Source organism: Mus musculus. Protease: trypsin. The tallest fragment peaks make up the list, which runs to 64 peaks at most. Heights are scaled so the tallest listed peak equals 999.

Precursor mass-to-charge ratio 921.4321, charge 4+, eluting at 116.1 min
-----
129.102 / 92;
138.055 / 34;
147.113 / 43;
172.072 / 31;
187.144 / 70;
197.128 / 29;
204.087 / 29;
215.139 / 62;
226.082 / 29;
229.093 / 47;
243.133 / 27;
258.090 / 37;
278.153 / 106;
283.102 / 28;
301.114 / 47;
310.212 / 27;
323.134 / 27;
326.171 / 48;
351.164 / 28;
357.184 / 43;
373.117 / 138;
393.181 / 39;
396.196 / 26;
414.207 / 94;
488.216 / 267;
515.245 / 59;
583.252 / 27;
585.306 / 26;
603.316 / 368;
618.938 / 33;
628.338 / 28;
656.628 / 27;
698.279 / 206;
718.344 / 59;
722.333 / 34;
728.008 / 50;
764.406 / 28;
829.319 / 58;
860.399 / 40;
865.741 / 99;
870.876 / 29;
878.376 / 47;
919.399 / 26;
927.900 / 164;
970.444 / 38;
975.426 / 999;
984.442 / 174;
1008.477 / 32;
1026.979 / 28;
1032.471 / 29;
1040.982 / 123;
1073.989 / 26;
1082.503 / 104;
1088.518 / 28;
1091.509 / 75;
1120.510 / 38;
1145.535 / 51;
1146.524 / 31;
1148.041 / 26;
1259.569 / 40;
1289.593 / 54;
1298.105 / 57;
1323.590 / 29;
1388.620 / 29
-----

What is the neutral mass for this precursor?
The expression (m/z − 1.00728) × 4 evaluates to 3681.699 Da.

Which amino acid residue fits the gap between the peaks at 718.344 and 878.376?
The gap equals 160.032 and corresponds to cysteine (C) with carbamidomethylation, which has a residue mass of 160.031.

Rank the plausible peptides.
NNKGPPGVEDAEDKC(cam)ENIITIENGIPC(cam)DPLDMK
Assignment confidence: very strong, 99%

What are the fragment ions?
y1 +K 147.11
y2 +M 278.15
y3 +D 393.18
y5 +PL 603.32
y6 +D 718.34
y7 +C(cam) 878.38
y8 +P 975.43
y8²⁺ 488.22
y9 +I 1088.52
y10 +G 1145.54
y11 +N 1259.57
y12 +E 1388.62
b2 +NN 229.09
b3 +K 357.18
b4 +G 414.21
b8 764.41
b10 +ED 1008.48
b13 +AED 1323.59
b16²⁺ +KC(cam)E 870.88
b17²⁺ +N 927.90
b17³⁺ 618.94
b18²⁺ +I 984.44
b18³⁺ 656.63
b19²⁺ +I 1040.98
b20²⁺ +T 1091.51
b20³⁺ 728.01
b21²⁺ +I 1148.04
b24²⁺ +ENG 1298.11
b24³⁺ 865.74
y1-H2O 129.10
y5-H2O 585.31
y6-NH3²⁺ 351.16
b4-H2O 396.20
b19-NH3²⁺ 1032.47
b20-H2O²⁺ 1082.50
b24-NH3²⁺ 1289.59
NG internal 172.07
IT-CO internal 187.14
IT-H2O internal 197.13
IT internal 215.14
IE internal 243.13
PC(cam) internal 258.09
ENG-H2O internal 283.10
ENG internal 301.11
DPL internal 326.17
PC(cam)D internal 373.12
PC(cam)DPL internal 583.25
PC(cam)DPLD internal 698.28

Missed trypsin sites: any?
After K3 and K14; 2 in total.